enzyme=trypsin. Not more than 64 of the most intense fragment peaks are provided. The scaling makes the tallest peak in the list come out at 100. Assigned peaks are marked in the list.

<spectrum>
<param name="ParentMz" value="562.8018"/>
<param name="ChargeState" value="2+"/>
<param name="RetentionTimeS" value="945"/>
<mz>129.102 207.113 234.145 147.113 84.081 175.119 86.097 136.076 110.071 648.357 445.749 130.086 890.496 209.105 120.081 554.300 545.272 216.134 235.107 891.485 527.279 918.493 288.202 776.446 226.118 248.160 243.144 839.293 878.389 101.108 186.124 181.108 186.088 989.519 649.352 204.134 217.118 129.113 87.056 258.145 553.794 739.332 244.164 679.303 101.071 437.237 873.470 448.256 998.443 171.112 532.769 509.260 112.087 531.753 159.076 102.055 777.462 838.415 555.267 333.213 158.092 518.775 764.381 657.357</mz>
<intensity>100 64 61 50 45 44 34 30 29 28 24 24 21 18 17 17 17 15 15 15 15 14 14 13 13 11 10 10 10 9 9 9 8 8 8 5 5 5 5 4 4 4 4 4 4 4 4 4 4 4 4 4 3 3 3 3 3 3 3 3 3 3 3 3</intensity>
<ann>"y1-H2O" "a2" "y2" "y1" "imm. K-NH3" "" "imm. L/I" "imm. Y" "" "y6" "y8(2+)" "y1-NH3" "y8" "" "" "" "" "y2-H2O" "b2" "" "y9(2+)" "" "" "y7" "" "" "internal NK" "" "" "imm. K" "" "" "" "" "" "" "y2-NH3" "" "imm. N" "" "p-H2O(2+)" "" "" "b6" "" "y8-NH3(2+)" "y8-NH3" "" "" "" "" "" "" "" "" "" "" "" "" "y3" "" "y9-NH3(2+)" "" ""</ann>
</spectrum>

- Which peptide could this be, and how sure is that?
  AYNKSDLVSK - confident

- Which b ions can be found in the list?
  b2 and b6.

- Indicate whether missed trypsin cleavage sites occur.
  The chain stayed uncut after K4, which makes 1.

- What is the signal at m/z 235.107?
  m/z 235.107, ion b2, the first 2 residues (AY), charge 1+.